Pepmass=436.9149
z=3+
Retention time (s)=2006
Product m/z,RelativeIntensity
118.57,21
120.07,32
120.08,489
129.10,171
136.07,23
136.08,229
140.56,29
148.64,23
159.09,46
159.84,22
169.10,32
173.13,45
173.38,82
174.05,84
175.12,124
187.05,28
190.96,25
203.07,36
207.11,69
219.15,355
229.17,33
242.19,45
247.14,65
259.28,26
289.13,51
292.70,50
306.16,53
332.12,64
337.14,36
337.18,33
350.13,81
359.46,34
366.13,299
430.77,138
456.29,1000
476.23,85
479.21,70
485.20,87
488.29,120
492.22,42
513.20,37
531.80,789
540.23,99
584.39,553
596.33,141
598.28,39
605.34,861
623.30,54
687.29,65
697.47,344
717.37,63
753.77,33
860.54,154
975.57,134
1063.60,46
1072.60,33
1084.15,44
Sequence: VFSDYLKPALR
Confidence in the match: high, 99%
Lower-ranked matches: n/a
Modified residues: none
Elemental formula: C62H97N15O16
Monoisotopic mass: 1307.7238 Da
Protein's organism: Ferrimicrobium acidiphilum
Ions assigned: y4 (456.29); y10++ (605.34); y9++ (531.80); y5 (584.39); imm(F) (120.08); a2 (219.15); y6 (697.47); internal-SDY (366.13); imm(Y) (136.08); y7 (860.54); y10-H2O++ (596.33); y7++ (430.77); y8 (975.57); y1 (175.12); y8++ (488.29); internal-FSD (350.13); internal-SDYL (479.21); b2 (247.14); internal-FSD-H2O (332.12); y5++ (292.70); internal-LK (242.19); internal-FSDY (513.20); internal-SD (203.07); internal-PA (169.10)

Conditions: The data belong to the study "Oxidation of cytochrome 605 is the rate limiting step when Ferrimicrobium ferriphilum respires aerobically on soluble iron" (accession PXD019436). The sample derives from Ferrimicrobium acidiphilum DSM 19497. The sample: strain: DSM 19497; material: cells. Digestion protease: trypsin. The spectra come from Orbitrap Fusion, and fragmentation was by HCD.